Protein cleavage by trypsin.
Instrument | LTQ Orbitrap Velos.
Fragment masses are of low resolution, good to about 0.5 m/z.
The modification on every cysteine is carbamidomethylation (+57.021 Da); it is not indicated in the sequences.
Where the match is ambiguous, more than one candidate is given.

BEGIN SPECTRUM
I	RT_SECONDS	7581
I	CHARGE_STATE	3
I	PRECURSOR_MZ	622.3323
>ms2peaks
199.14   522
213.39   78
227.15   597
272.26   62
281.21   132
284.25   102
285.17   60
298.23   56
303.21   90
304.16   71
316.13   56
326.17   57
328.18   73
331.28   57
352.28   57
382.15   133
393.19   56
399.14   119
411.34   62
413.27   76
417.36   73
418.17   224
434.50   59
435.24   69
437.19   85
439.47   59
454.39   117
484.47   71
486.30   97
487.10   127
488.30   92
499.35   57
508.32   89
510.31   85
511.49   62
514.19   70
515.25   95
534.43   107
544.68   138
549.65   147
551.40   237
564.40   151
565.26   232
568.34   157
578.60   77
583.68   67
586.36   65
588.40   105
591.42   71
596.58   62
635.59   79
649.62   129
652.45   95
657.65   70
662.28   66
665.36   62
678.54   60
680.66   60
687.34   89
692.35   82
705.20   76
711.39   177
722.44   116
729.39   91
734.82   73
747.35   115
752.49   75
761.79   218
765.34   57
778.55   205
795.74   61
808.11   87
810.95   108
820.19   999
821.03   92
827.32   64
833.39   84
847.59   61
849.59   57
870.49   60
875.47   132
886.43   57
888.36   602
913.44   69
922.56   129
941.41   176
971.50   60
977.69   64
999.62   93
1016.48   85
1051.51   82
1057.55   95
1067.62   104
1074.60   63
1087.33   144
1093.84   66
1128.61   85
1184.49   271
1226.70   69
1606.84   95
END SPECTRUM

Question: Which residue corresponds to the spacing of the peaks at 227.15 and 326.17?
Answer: The gap amounts to 99.02; the matching residue is valine (V) at residue mass 99.07.

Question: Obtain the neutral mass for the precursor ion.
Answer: In daltons, 1863.975, from (m/z − 1.00728) × 3.

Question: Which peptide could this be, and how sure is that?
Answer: LIVQNPLAQPCFAEHK (confidence 99%)

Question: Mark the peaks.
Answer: 199.14 = a2 | 227.15 = b2 | 284.25 = y2 | 298.23 = a3 | 316.13 = y5(2+) | 326.17 = b3 | 413.27 = y3 | 437.19 = b4-NH3 | 454.39 = b4 | 544.68 = y9(2+) | 551.40 = b5-NH3 | 568.34 = b5 | 649.62 = y11(2+) | 665.36 = b6 | 778.55 = b7 | 810.95 = y14-H2O(2+) | 820.19 = y14(2+) | 849.59 = b8 | 870.49 = y7-H2O | 888.36 = y7 | 977.69 = b9 | 1016.48 = y8 | 1074.60 = b10 | 1087.33 = y9